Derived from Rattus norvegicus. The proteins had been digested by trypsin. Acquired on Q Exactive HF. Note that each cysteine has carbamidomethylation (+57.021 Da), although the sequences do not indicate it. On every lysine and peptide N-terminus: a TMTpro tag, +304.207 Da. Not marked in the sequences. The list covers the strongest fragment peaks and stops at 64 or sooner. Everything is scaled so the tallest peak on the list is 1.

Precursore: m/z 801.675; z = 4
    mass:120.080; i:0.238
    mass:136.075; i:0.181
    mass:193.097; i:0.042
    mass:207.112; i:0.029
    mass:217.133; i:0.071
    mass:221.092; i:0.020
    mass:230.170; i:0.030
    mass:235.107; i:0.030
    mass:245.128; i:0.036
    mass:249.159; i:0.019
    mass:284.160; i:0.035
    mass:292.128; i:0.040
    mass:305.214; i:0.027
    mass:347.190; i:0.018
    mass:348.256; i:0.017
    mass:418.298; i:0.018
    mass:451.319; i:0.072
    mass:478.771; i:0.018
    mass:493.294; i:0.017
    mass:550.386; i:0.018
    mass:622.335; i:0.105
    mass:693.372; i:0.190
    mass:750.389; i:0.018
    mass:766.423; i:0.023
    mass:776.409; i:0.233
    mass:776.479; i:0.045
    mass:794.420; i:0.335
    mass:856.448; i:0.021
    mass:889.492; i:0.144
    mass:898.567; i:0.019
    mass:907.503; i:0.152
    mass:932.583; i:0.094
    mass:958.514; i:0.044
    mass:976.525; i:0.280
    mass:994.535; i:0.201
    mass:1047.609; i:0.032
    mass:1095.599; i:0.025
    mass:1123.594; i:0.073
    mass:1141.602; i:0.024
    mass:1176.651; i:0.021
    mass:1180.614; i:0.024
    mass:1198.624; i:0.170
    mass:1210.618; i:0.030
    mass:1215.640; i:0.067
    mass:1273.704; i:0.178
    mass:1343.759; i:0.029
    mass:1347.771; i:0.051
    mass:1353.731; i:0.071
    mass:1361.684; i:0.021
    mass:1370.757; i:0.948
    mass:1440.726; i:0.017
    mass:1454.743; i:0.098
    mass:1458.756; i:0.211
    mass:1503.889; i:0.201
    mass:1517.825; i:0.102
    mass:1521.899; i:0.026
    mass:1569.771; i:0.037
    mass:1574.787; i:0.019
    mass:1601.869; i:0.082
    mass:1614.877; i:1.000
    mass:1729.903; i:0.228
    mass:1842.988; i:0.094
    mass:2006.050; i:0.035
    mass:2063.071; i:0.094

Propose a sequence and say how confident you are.
1. STEATLSFGYLDPFPPEDRPEVK [99%]

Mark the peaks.
1614.88 (y11), 1370.76 (y9), 794.42 (b5), 976.53 (b7-H2O), 120.08 (imm. F), 776.41 (b5-H2O), 1729.90 (y12), 994.54 (b7), 693.37 (b4), 136.08 (imm. Y), 1273.70 (y8), 1198.62 (b9), 907.50 (b6), 889.49 (b6-H2O), 622.34 (b3), 1517.83 (y10), 1842.99 (y13), 932.58 (y5), 2063.07 (y15), 1123.59 (b8-H2O), 451.32 (y1), 217.13 (PF-CO internal), 1353.73 (y9-NH3), 776.48 (y4), 193.10 (GY-CO internal), 292.13 (SFG internal), 245.13 (PF internal), 2006.05 (y14), 1047.61 (y6), 235.11 (SF internal), 207.11 (SF-CO internal), 305.21 (tag ion), 1141.60 (b8), 1180.61 (b9-H2O), 766.42 (a5), 1176.65 (y7), 856.45 (y12-H2O++), 1361.68 (b10), 221.09 (GY internal), 550.39 (y2), 493.29 (b2)

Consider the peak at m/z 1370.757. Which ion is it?
The ion y9 gives the peak at m/z 1370.757; it corresponds to the last 9 residues (PPEDRPEVK), charge 1+.

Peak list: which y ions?
y1, y2, y4, y5, y6, y7, y8, y9, y10, y11, y12, y13, y14 and y15.

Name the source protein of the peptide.
Contactin-1 (Cntn1, Q63198), residues 125 to 147.

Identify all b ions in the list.
b2, b3, b4, b5, b6, b7, b8, b9 and b10.